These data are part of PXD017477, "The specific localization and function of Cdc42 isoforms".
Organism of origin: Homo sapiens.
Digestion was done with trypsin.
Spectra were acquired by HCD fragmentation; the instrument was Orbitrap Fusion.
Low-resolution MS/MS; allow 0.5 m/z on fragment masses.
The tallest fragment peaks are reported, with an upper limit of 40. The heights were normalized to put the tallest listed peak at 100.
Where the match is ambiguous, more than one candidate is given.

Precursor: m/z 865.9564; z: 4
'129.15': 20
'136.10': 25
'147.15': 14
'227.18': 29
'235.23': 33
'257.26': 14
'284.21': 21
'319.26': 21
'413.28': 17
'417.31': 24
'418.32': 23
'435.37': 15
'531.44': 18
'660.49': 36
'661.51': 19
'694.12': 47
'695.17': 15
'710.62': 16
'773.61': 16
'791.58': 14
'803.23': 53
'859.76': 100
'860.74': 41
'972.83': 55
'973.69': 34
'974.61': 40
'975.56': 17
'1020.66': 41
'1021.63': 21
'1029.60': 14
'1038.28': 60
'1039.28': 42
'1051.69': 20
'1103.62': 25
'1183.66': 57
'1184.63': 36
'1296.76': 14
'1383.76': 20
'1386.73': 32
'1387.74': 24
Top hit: KKPLPYGSHNIALGQLPEMPWESNIEIVGSR
Confidence in the match: very likely
PTMs: none; Formula: C156H246N42O45S; Calculated monoisotopic mass: 3459.7973 Da; Precursor error: -0.2 ppm; Bond coverage: 13 of 30; Protein match: FAST kinase domain-containing protein 1, mitochondrial (FASTKD1, Q53R41); Location: 739-769; Observed mass: 3459.796 Da
Annotation: 319.26 (y3 +GSR), 418.32 (y4 +V), 531.44 (y5 +I), 660.49 (y6 +E), 773.61 (y7 +I), 974.61 (y9 +SN), 1103.62 (y10 +E), 1386.73 (y12 +PW), 694.12 (y12++), 257.26 (b2 +KK), 129.15 (b2++), 710.62 (b13++), 803.23 (b15++ +GQ), 859.76 (b16++ +L), 972.83 (b18++ +PE), 1038.28 (b19++ +M), 136.10 (imm(Y)), 661.51 (y6 isotope), 975.56 (y9 isotope), 1387.74 (y12 isotope)